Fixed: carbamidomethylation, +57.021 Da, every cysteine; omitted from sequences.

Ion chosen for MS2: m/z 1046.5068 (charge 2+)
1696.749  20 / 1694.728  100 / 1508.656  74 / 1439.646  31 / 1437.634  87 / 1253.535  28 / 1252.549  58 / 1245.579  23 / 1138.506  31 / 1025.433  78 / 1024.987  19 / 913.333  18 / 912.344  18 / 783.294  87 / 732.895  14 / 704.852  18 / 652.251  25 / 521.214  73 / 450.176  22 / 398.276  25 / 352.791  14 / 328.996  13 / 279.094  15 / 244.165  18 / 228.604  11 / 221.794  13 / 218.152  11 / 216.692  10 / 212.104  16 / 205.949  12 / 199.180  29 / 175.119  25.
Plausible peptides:
1. [Carbamyl]-LIKGEAGQNLLEMMACDR (confidence 0.99)
Formula: C85H146N26O29S3 | Monoisotopic mass: 2090.9911 Da | Error: +3.8 ppm
Fragment ions:
1696.749  20 = ? / 1694.728  100 = y15 / 1508.656  74 = y13 / 1439.646  31 = ? / 1437.634  87 = y12 / 1253.535  28 = ? / 1252.549  58 = y10 / 1245.579  23 = ? / 1138.506  31 = y9 / 1025.433  78 = ? / 1024.987  19 = ? / 913.333  18 = ? / 912.344  18 = y7 / 783.294  87 = y6 / 732.895  14 = ? / 704.852  18 = ? / 652.251  25 = y5 / 521.214  73 = y4 / 450.176  22 = y3 / 398.276  25 = b3 / 352.791  14 = ? / 328.996  13 = ? / 279.094  15 = ? / 244.165  18 = ? / 228.604  11 = ? / 221.794  13 = ? / 218.152  11 = ? / 216.692  10 = ? / 212.104  16 = ? / 205.949  12 = ? / 199.180  29 = ? / 175.119  25 = y1.

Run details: Derived from Homo sapiens. Protein digestion was performed with trypsin. The fragments were produced by HCD.